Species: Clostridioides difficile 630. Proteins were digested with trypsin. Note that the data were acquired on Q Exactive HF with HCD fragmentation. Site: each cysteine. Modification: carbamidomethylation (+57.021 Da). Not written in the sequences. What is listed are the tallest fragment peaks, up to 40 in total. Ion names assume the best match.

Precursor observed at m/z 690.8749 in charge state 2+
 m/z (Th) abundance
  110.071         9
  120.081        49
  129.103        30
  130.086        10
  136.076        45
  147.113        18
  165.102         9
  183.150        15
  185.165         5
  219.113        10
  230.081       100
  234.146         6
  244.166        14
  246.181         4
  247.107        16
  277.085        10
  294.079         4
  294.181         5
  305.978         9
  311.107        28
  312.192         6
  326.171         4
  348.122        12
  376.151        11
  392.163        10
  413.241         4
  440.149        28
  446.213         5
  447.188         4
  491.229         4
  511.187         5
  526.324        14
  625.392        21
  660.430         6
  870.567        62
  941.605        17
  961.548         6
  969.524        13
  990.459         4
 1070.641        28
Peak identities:
  147.113 y_1+ +K
  246.181 y_2+ +V
  660.430 y_6+
  870.567 y_8+ +PI
  941.605 y_9+ +A
  1070.641 y_10+ +E
  311.107 b_2+ +YM(ox)
  440.149 b_3+ +E
  511.187 b_4+ +A
  129.103 y_1-H2O+
  130.086 y_1-NH3+
  247.107 b_2-CH4SO+
  376.151 b_3-CH4SO+
  447.188 b_4-CH4SO+
  294.181 int(PIT-H2O)
  312.192 int(PIT)
  348.122 int(M(ox)EA)
  413.241 int(PITT)
  526.324 int(PITTL)
  625.392 int(PITTLV)
  136.076 Y immonium
Call: YM(ox)EAPITTLVVK (secure, 99%)
Molecular formula: C63H105N13O19S; Intensity explained: 57%; Backbone bonds with an ion: 6 of 11; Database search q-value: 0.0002; Protein's organism: Clostridioides difficile; Precursor neutral mass: 1379.735 Da; Order taken from the database: Y1-M2, P5-I6, T7-V10